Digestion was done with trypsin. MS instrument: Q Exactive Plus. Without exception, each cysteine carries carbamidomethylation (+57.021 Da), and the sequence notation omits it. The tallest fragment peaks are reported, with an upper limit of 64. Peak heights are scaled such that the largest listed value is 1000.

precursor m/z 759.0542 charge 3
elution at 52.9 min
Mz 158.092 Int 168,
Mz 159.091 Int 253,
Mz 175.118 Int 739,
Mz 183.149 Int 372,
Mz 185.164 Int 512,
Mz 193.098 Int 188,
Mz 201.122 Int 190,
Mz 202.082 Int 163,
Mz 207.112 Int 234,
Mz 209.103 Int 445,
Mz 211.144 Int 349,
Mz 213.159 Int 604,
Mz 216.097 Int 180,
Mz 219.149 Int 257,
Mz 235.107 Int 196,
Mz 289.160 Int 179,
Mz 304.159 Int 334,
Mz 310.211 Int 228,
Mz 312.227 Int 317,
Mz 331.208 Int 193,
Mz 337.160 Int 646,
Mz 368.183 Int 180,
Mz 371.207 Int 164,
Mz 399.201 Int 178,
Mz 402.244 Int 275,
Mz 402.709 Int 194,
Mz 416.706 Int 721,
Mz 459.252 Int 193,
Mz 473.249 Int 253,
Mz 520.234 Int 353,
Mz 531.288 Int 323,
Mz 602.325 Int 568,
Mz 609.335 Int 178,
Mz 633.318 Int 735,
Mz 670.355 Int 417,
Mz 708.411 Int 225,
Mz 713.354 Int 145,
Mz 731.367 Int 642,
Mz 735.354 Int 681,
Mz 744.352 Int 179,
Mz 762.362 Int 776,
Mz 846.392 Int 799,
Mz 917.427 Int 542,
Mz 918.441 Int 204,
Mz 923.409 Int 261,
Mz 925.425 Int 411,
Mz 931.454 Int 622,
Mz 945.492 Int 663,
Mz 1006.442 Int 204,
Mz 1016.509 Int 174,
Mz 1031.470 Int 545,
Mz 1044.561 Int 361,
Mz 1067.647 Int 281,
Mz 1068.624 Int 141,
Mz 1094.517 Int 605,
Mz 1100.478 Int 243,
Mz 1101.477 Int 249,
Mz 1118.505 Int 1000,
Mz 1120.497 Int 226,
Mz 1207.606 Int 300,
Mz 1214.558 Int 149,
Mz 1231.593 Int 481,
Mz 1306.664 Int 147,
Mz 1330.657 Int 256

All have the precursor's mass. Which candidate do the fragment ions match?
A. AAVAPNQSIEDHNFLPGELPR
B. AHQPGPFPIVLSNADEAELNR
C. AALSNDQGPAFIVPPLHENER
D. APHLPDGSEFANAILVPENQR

The answer is B.

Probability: 0.99
Matched peaks: y1-NH3 (158.09), y1 (175.12), PI-CO internal (183.15), IV-CO internal (185.16), LS internal (201.12), SN internal (202.08), b2 (209.10), PI internal (211.14), IV internal (213.16), y2 (289.16), PIV internal (310.21), b3 (337.16), b7 2+ (368.18), PGPF internal (399.20), y3 (402.24), b8 2+ (416.71), b9 2+ (473.25), y4 (531.29), y5 (602.33), PGPFPI internal (609.34), y6-H2O (713.35), y6 (731.37), b7 (735.35), y7 (846.39), y8 (917.43), b9 (945.49), y9 (1031.47), b10 (1044.56), y10-NH3 (1101.48), y10 (1118.51), y11-NH3 (1214.56), y11 (1231.59), y12 (1330.66)